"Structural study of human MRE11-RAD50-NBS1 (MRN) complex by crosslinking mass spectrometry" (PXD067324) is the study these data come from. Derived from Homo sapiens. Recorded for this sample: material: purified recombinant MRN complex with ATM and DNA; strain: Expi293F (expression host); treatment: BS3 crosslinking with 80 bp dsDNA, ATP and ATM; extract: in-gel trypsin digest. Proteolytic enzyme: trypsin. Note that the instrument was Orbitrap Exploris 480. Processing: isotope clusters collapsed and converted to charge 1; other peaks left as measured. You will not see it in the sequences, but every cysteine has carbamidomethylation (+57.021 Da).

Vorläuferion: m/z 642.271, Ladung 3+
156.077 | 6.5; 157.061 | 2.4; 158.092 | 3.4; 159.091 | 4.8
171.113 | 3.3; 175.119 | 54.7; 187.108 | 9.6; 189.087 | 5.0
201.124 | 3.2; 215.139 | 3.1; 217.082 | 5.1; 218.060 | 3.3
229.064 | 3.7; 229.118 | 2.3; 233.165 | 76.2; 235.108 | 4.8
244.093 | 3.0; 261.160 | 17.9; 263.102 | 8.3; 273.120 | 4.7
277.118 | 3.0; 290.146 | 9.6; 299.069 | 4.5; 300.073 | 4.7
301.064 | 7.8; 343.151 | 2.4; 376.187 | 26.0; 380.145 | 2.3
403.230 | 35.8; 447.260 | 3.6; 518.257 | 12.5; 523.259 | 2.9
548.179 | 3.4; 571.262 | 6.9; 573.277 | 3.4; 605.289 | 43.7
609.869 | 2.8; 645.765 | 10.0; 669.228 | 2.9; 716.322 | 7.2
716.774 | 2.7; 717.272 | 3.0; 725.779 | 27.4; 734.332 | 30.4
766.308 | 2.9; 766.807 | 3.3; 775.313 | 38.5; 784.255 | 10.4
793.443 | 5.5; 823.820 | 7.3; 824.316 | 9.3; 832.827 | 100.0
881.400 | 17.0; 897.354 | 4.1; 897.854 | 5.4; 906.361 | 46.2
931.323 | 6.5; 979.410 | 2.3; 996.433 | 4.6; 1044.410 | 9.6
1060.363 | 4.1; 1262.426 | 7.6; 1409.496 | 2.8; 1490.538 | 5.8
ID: LFDVCGSQDFESDLDR with a sodium ion in place of a proton (+21.982 Da) (unlocalised), fairly confident
Protein match: DNA repair protein RAD50 (RAD50, Q92878)
Species: Homo sapiens
Measured neutral mass: 1923.791 Da
Peak labels: 832.827 [y14++]; 233.165 [a2+]; 175.119 [y1+]; 906.361 [y15++]; 605.289 [y5+]; 775.313 [y13++]; 403.230 [y3+]; 734.332 [y6+]; 725.779 [y12++]; 376.187 [b3+]; 261.160 [b2+]; 881.400 [y7+]; 518.257 [y4+]; 645.765 [y11++]; 1044.410 [b9+]; 290.146 [y2+]; 824.316 [y14-NH3++]; 263.102 [int(FD)]; 823.820 [y14-H2O++]; 716.322 [y6-H2O+]; 897.854 [y15-NH3++]; 217.082 [int(ES)]; 189.087 [int(ES-CO)]; 235.108 [int(FD-CO)]; 273.120 [y2-NH3+]; 897.354 [y15-H2O++]; 158.092 [y1-NH3+]; 766.807 [y13-NH3++]; 218.060 [int(CG)]; 201.124 [int(DL-CO)]; 277.118 [int(FE)]; 717.272 [y12-NH3++]; 766.308 [y13-H2O++]; 716.774 [y12-H2O++]; 229.118 [int(DL)]